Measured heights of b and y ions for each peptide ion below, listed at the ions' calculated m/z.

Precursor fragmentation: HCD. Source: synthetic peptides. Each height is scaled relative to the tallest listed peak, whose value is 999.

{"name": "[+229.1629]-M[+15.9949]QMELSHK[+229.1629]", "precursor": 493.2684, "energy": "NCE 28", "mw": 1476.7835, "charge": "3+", "x": [257.171, 376.276, 513.335, 300.687, 600.367, 765.347, 357.229, 505.264, 965.463, 636.305, 878.431, 713.451, 551.765, 421.750, 842.493, 377.206, 551.300], "I": [999, 749, 689, 599, 549, 460, 370, 260, 180, 160, 160, 120, 60, 30, 30, 20, 20], "ion": ["y2++", "y1", "y2", "y3++", "y3", "b4", "y4++", "b2", "b6", "b3", "b5", "y4", "b7++", "y5++", "y5", "b1", "y7++"]}

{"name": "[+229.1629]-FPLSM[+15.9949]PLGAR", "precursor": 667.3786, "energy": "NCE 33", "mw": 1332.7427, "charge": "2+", "x": [377.239, 175.119, 957.519, 513.314, 587.375, 674.407, 821.443, 479.263, 303.178, 474.291, 747.382, 246.156], "I": [999, 170, 150, 80, 60, 60, 60, 40, 20, 20, 20, 10], "ion": ["b1", "y1", "y9", "y5", "b3", "b4", "b5", "y9++", "y3", "b2", "y7", "y2"]}

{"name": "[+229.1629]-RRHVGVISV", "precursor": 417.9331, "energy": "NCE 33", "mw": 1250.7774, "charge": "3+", "x": [418.264, 467.798, 205.118, 524.341, 118.086, 567.857], "I": [999, 789, 310, 290, 250, 160], "ion": ["b5++", "b6++", "y2", "b7++", "y1", "b8++"]}

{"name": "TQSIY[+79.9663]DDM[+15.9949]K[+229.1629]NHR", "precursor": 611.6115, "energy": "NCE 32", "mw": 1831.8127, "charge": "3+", "x": [802.360, 230.114, 702.302, 758.844, 175.119, 465.761, 523.274, 317.146, 580.788, 426.221, 312.178], "I": [999, 440, 330, 220, 160, 150, 110, 90, 60, 40, 30], "ion": ["y10++", "b2", "y8++", "y9++", "y1", "y5++", "y6++", "b3", "y7++", "y3", "y2"]}

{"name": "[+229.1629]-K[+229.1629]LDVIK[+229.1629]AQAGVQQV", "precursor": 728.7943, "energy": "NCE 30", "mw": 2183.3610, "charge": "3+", "x": [906.090, 970.119, 856.556, 792.526, 408.273, 828.045, 692.978, 246.145, 374.203, 514.349, 457.807, 815.539, 118.086, 294.218, 914.608, 1034.148, 350.760, 1157.684, 1369.836, 530.293], "I": [999, 890, 527, 491, 454, 363, 327, 218, 127, 91, 73, 73, 54, 54, 54, 54, 36, 36, 36, 18], "ion": ["b11++", "b12++", "b10++", "b8++", "b3++", "b9++", "b6++", "y2", "y3", "b5++", "b4++", "b3", "y1", "b1++", "b4", "b13++", "b2++", "y9", "y11", "y5"]}

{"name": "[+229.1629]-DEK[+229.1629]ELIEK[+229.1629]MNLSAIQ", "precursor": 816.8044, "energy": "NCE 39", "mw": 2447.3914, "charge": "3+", "x": [147.076, 959.550, 480.774, 537.316, 658.379, 345.197, 260.160, 1059.608, 593.858, 960.540, 1095.126, 837.008, 474.240, 902.528, 1016.092, 1073.624, 1315.751, 1186.708], "I": [999, 556, 528, 400, 357, 328, 300, 300, 271, 243, 185, 171, 157, 157, 157, 128, 128, 86], "ion": ["y1", "b10++", "b4++", "b5++", "b7++", "b1", "y2", "b12++", "b6++", "b4", "b13++", "b8++", "b2", "b9++", "b11++", "b5", "b7", "b6"]}

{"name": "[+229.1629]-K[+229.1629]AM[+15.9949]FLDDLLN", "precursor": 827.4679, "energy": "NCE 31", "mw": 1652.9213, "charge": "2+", "x": [648.357, 704.899, 761.441, 590.844, 246.145, 533.330, 133.061, 587.428, 1408.791, 1065.653, 1295.707], "I": [999, 849, 460, 230, 70, 60, 40, 30, 20, 10, 10], "ion": ["b7++", "b8++", "b9++", "b6++", "y2", "b5++", "y1", "b1", "b8", "b5", "b7"]}

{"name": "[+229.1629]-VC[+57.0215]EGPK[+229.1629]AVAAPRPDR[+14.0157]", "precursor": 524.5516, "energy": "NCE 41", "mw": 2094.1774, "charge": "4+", "x": [189.135, 600.844, 565.326, 675.333, 618.312, 685.897, 329.239, 650.378, 489.269, 401.214, 636.357, 589.656, 883.980, 493.298, 721.416, 796.442, 327.688, 654.368, 536.312, 725.405, 398.725, 448.259, 474.291, 483.778, 557.315, 363.206], "I": [999, 999, 869, 579, 509, 500, 460, 460, 450, 300, 290, 280, 250, 230, 220, 140, 110, 100, 70, 70, 50, 50, 50, 50, 50, 30], "ion": ["y1", "b7++", "b6++", "b4", "b3", "b9++", "b1", "b8++", "b2", "y3", "b14+++", "y14+++", "y14++", "y12+++", "b10++", "y7", "y5++", "y5", "y13+++", "y6", "y7++", "y8++", "y11+++", "y9++", "y4", "y6++"]}

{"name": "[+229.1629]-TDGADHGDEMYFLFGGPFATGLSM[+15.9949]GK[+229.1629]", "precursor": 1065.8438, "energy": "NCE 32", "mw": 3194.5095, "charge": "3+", "x": [711.296, 784.830, 629.764, 564.244, 841.372, 837.470, 667.365, 938.518, 433.297, 689.330, 499.722, 627.342, 1253.676, 376.276, 1367.719, 446.245, 826.389, 914.906, 943.417, 1009.555, 580.333, 655.852, 780.449, 971.928, 998.438, 1310.698, 1514.787, 413.698, 684.363, 1127.480, 1258.521, 1568.652], "I": [999, 906, 666, 500, 389, 240, 222, 204, 166, 130, 111, 111, 111, 92, 92, 74, 74, 74, 74, 74, 55, 55, 55, 55, 55, 55, 55, 37, 37, 37, 37, 37], "ion": ["b11++", "b12++", "b10++", "b9++", "b13++", "y6", "y4", "y7", "y2", "b5", "b8++", "y10++", "y10", "y1", "y12", "b2", "b6", "b14++", "b15++", "y8", "y3", "y11++", "y5", "b16++", "b8", "y11", "y13", "b6++", "y12++", "b9", "b10", "b12"]}

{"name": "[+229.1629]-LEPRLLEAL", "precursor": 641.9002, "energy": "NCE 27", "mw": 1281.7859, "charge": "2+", "x": [472.297, 540.834, 811.504, 576.353, 343.254, 363.229, 203.139, 940.546, 476.313, 132.102, 419.771, 332.182], "I": [999, 569, 509, 280, 150, 120, 100, 70, 60, 50, 50, 30], "ion": ["b2", "b7++", "y7", "b8++", "b1", "b4++", "y2", "y8", "b6++", "y1", "b5++", "y3"]}

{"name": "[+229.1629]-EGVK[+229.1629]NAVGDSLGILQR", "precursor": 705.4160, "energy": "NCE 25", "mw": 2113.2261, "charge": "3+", "x": [664.882, 578.858, 786.483, 529.324, 849.993, 175.119, 958.532, 793.451, 493.805, 878.518, 970.565, 906.535, 359.213, 436.784, 607.369, 1057.641, 586.367, 708.398, 800.473, 515.303, 416.262, 901.510, 1128.637, 303.178], "I": [999, 519, 360, 300, 170, 160, 160, 140, 120, 120, 120, 100, 90, 80, 80, 70, 60, 60, 60, 50, 40, 30, 30, 20], "ion": ["b9++", "b7++", "y7", "b6++", "b13++", "y1", "y9", "b12++", "b5++", "y15++", "b15++", "b14++", "b1", "b4++", "b8++", "b6", "y5", "b10++", "y13++", "b3", "y3", "y8", "y11", "y2"]}

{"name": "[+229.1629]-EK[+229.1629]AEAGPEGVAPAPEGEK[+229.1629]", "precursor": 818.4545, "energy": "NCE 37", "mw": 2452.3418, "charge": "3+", "x": [664.367, 788.435, 713.901, 394.721, 562.340, 956.525, 376.276, 635.856, 749.419, 691.382, 522.808, 458.779, 859.472, 1027.562, 494.297, 1044.609, 571.335, 916.550, 987.588, 505.318, 1327.726, 514.285, 359.213, 430.240, 478.766, 716.471, 1270.704, 1426.794, 833.464], "I": [999, 719, 440, 430, 390, 390, 330, 330, 310, 190, 180, 150, 130, 110, 90, 90, 80, 80, 80, 60, 50, 40, 30, 30, 30, 30, 30, 30, 20], "ion": ["b9++", "y5", "b10++", "y5++", "y3", "y7", "y1", "b8++", "b11++", "y4", "b6++", "b4++", "y6", "y8", "b5++", "b6", "b7++", "b4", "b5", "y2", "b9", "y8++", "b1", "y6++", "y7++", "b2", "b8", "b10", "b13++"]}

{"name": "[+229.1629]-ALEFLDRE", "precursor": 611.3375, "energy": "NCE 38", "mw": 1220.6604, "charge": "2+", "x": [304.162, 543.334, 690.402, 918.513, 301.207, 414.291, 679.341, 803.486, 537.811, 921.468, 808.384, 148.060, 532.273, 419.188], "I": [999, 749, 659, 500, 410, 240, 240, 210, 180, 140, 100, 60, 60, 50], "ion": ["y2", "b3", "b4", "b6", "b1", "b2", "y5", "b5", "b7++", "y7", "y6", "y1", "y4", "y3"]}